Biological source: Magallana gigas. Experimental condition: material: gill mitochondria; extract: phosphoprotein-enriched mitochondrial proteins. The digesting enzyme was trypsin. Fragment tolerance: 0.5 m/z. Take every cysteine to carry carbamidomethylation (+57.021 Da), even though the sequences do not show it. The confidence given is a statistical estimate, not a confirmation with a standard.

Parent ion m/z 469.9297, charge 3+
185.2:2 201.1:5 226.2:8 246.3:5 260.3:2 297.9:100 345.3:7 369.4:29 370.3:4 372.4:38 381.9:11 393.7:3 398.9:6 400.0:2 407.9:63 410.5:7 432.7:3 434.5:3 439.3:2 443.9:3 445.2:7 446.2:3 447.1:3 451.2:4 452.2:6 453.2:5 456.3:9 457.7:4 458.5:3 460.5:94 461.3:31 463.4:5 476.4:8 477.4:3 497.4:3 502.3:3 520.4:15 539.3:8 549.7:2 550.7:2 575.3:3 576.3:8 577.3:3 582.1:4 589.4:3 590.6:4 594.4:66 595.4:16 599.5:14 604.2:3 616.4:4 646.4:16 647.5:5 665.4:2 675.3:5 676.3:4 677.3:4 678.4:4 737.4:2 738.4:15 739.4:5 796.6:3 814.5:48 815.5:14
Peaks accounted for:
- 297.9: y5^2
- 369.4: y3
- 370.3: y3 isotope
- 372.4: b8^2
- 381.9: y7^2
- 407.9: b9^2
- 456.3: b10^2
- 497.4: y4
- 520.4: b11^2
- 589.4: b6
- 594.4: y5
- 595.4: y5 isotope
- 599.5: y12^2
- 646.4: b7
- 665.4: y6
- 814.5: b9
- 815.5: b9 isotope
Leading candidate: IPPPPSGPAPQPPR
Chance of being right: 99%
Modifications: none | Calculated mass: 1406.7670 Da | Explained intensity: 58% | Bond coverage: 7 of 13 | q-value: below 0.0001 | Neutral mass: 1406.767 Da